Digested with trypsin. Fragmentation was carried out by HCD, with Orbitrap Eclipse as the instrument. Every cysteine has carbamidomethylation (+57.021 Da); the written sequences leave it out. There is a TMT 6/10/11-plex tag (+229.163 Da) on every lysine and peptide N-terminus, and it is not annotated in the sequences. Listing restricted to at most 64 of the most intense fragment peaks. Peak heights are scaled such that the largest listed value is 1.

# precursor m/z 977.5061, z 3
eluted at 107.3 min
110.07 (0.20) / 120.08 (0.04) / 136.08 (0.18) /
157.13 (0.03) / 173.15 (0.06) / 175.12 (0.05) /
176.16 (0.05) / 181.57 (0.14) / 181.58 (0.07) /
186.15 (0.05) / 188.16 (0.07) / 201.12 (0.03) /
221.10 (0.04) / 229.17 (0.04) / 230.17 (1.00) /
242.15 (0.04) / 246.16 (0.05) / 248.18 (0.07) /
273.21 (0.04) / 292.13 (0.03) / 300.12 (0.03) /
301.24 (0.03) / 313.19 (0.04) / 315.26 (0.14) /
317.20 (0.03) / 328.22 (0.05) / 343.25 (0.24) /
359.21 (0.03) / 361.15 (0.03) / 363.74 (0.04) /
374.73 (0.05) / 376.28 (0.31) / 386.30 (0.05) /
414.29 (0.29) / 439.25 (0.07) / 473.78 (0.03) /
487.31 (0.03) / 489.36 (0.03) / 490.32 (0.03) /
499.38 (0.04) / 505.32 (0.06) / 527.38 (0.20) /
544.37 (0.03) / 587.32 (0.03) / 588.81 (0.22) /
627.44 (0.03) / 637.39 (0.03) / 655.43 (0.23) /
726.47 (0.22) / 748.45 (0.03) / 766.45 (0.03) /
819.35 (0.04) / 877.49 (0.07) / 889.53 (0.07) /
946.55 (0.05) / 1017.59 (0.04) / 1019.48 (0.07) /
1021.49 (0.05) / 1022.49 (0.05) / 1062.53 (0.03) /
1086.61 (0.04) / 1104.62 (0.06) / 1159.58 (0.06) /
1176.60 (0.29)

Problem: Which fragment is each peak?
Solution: {"136.08": "Imm-Y", "201.12": "internal SI", "230.17": "intact tag", "242.15": "internal IQ", "292.13": "internal AYG", "300.12": "internal DPS", "313.19": "internal AIQ", "315.26": "a1", "343.25": "b1", "374.73": "y4(2+)", "376.28": "y1", "386.30": "a2", "414.29": "b2", "439.25": "y5(2+)", "487.31": "y2-18", "499.38": "a3", "505.32": "y2", "527.38": "b3", "588.81": "y8(2+)", "627.44": "a4", "655.43": "b4", "726.47": "b5", "748.45": "y4", "877.49": "y5", "889.53": "b6", "946.55": "b7", "1017.59": "b8", "1021.49": "y16(2+)", "1062.53": "y7-17", "1086.61": "b9-18", "1104.62": "b9", "1159.58": "y8-17", "1176.60": "y8"}

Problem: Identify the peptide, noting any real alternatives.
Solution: LAIQAYGASIVYCDPSDESREK (very strong, 99%)

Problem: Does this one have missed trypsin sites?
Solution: Missed sites: 1, after R20.